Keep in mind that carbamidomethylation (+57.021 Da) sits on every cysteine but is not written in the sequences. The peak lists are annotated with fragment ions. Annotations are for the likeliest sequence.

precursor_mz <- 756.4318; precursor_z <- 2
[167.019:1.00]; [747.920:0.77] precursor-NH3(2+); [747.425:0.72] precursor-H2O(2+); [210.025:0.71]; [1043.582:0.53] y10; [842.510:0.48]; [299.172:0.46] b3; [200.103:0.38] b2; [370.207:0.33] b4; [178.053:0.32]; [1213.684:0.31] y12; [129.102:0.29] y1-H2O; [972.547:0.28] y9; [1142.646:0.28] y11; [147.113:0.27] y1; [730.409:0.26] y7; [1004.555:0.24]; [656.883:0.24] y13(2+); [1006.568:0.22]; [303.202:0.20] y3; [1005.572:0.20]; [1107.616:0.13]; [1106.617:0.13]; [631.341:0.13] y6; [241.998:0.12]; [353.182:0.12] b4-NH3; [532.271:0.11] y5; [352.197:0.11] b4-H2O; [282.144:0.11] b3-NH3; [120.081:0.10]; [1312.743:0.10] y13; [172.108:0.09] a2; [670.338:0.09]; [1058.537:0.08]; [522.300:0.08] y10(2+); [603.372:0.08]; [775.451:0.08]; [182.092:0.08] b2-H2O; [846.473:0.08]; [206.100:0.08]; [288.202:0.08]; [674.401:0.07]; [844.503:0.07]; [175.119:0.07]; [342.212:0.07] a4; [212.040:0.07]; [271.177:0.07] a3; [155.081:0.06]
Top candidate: QAVAVANKVVNDGVK (prob. 99%)
Modifications: none
Elemental formula: C65H114N20O21
Precursor error: +1.5 ppm
Explained intensity: 58%
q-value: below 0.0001
Source protein: Leucine-, isoleucine-, valine-, threonine-, and alanine-binding protein (braC, P21175)
Observed mass: 1510.849 Da
Residues whose order the peaks leave open: Q1-A2, N7-K8, N11-D12, G13-V14

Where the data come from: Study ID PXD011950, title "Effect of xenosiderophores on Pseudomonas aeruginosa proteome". The sample originates from Pseudomonas aeruginosa PAO1. Sample details: strain: PAO1; material: cell lysate; medium: iron-starvation medium. Digest: trypsin. Data were collected on Q Exactive.